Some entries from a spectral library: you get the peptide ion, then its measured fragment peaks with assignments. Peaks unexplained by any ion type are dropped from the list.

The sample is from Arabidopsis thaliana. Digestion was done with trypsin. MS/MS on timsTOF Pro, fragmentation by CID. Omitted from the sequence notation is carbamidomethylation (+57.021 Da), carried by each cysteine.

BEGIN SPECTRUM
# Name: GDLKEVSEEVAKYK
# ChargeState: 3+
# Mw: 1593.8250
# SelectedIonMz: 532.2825
(293.150, 162) [y2-NH3+] (310.181, 198) [y2+] (424.738, 258) [y7-H2O++] (438.275, 411) [y3+] (477.253, 156) [y8++] (509.319, 544) [y4+]
(525.277, 338) [b5-H2O+] (543.285, 272) [b5+] (582.305, 136) [y10-H2O++] (591.317, 297) [y10++] (608.391, 709) [y5+] (642.352, 300) [b6+]
(729.386, 211) [b7+] (737.427, 743) [y6+] (858.428, 258) [b8+] (866.473, 216) [y7+] (953.510, 314) [y8+] (987.474, 148) [b9+]
(1309.718, 911) [y11+] (1422.802, 479) [y12+] (1594.853, 1000) [precursor+]
END SPECTRUM
Posterior probability: 0.99

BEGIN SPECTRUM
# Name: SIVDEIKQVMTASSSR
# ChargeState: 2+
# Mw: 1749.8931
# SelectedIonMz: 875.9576
(526.253, 12) [b5-H2O+] (544.263, 46) [b5+] (608.310, 10) [y6+] (639.352, 14) [b6-H2O+] (657.352, 14) [b6+] (668.851, 20) [y12++]
(726.367, 12) [y13++] (739.356, 44) [y7+] (838.420, 40) [y8+] (867.456, 36) [precursor-NH3++] (966.483, 56) [y9+] (1012.592, 17) [b9+]
(1094.557, 29) [y10+] (1550.802, 46) [y14+] (1750.924, 1000) [precursor+]
END SPECTRUM
Posterior probability: 0.99